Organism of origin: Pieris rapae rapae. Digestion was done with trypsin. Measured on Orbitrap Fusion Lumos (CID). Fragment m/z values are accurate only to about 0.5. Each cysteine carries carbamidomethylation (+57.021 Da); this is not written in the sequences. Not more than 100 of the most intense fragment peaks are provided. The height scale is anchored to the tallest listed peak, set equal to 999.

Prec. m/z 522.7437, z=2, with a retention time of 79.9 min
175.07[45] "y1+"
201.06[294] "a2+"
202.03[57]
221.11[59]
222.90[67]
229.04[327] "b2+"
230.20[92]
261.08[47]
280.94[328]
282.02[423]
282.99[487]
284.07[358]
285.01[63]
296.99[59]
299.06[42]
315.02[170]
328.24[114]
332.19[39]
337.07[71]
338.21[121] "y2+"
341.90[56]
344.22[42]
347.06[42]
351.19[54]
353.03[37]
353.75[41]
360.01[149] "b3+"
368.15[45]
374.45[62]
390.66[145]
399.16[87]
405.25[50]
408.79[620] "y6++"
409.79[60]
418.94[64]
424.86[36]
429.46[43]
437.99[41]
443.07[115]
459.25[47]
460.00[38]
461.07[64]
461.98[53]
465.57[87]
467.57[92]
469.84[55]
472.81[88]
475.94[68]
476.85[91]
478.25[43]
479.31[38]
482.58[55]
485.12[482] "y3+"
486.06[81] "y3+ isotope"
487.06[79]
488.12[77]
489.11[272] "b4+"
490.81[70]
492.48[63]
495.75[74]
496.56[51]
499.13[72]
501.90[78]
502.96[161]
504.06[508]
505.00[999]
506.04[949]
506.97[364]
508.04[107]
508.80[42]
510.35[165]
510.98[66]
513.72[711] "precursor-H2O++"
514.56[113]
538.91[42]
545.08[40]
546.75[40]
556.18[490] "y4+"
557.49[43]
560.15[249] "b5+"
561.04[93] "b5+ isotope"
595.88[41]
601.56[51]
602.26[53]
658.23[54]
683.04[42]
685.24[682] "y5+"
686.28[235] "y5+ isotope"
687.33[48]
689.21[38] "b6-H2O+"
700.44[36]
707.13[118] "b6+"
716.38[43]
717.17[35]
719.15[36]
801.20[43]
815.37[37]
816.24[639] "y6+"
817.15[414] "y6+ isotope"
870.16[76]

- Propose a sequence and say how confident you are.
  DLMEAFYR
ID confidence: secure, 99%

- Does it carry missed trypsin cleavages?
  None were missed.

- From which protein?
  glutamine synthetase (PIBRA_LOCUS3624, A0A9P0T4N0, Pieris brassicae), residues 174 to 181 (other genes whose proteins hold it: 1).

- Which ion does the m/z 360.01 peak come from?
  The annotation at m/z 360.01 is b3+, which stands for the first 3 residues (DLM), charge 1+.

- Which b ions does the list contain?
  b2, b3, b4, b5 and b6.